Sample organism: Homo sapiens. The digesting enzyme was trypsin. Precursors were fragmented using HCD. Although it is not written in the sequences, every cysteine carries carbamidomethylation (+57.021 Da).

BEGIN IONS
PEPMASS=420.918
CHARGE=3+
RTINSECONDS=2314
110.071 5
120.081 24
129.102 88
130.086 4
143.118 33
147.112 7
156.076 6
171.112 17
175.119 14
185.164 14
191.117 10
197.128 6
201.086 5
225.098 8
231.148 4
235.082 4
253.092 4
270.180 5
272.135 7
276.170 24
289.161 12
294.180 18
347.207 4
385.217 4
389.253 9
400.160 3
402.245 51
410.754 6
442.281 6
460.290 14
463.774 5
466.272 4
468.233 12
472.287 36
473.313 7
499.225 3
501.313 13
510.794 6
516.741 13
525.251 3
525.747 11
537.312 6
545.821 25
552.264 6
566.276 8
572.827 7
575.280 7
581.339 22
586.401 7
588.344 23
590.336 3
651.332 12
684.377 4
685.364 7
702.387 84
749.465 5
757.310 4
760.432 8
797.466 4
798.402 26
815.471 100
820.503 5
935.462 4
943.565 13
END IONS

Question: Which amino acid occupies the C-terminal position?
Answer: Residue: arginine (R).

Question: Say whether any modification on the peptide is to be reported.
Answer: Nope.

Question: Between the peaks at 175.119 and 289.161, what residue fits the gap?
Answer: With a residue mass of 114.043, asparagine (N) matches the gap of 114.042.

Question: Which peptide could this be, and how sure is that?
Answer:
1) VAFKINSVINR - confident

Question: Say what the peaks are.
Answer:
175.119,y1
289.161,y2
402.245,y3
501.313,y4
588.344,y5
702.387,y6
815.471,y7
943.565,y8
472.287,y8^2
545.821,y9^2
581.339,y10^2
171.112,b2
760.432,b7
272.135,y2-NH3
385.217,y3-NH3
684.377,y6-H2O
685.364,y6-NH3
797.466,y7-H2O
463.774,y8-NH3^2
537.312,y9-NH3^2
572.827,y10-NH3^2
143.118,a2
276.170,int(FK)
347.207,int(AFK)
389.253,int(FKI)
460.290,int(AFKI)
120.081,Imm-F

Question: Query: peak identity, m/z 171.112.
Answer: m/z 171.112 corresponds to b2, i.e. the first 2 residues (VA), charge 1+.

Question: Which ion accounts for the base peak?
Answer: mz=815.471; ion=y7; description=the last 7 residues (INSVINR), charge 1+